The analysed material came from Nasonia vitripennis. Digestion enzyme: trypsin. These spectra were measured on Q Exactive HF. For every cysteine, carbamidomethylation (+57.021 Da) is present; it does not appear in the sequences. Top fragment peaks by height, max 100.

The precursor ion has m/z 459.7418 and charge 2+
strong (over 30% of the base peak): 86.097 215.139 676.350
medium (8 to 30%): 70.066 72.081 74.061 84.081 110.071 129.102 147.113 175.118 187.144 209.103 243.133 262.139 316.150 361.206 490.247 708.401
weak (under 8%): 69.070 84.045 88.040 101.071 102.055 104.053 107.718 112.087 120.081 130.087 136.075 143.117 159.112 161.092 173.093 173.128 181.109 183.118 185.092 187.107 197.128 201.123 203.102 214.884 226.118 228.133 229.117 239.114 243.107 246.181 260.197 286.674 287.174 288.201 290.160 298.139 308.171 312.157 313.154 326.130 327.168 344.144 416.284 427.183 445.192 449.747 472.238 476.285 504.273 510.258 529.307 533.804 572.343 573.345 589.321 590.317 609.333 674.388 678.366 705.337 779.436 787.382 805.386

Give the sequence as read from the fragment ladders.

In neutral form, the 2+ precursor at m/z 459.7418 has a mass of 917.469 Da.

The y series is read from the C-terminus and starts from water plus a proton (19.018):
y1 147.113: +128.095 = K
y2 262.139: +115.026 = D
y3 361.206: +99.067 = V
y4 490.247: +129.041 = E
y5 589.321: +99.074 = V
y6 676.350: +87.029 = S
y7 805.386: +129.036 = E
MH+ - last y ion: 113.09 = L/I

So the match is IESVEVDK, and its mass works out to 917.471 Da. Telling L from I takes more than these masses.

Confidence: 99%
Peaks accounted for: Imm-V at 72.081; Imm-E-H2O at 84.045; Imm-K-NH3 at 84.081; Imm-L/I at 86.097; Imm-D at 88.040; Imm-E at 102.055; y(1)-H2O at 129.102; y(1)-NH3 at 130.087; y(1) at 147.113; internal SV-CO at 159.112; internal SV at 187.107; internal VE-CO at 201.123; a(2) at 215.139; internal VE at 229.117; b(2) at 243.133; y(2) at 262.139; internal ESV-H2O at 298.139; b(3)-H2O at 312.157; internal ESV at 316.150; internal EVD at 344.144; y(3) at 361.206; internal ESVE at 445.192; y(4)-H2O at 472.238; y(4) at 490.247; y(5) at 589.321; y(6) at 676.350; y(7)-H2O at 787.382; y(7) at 805.386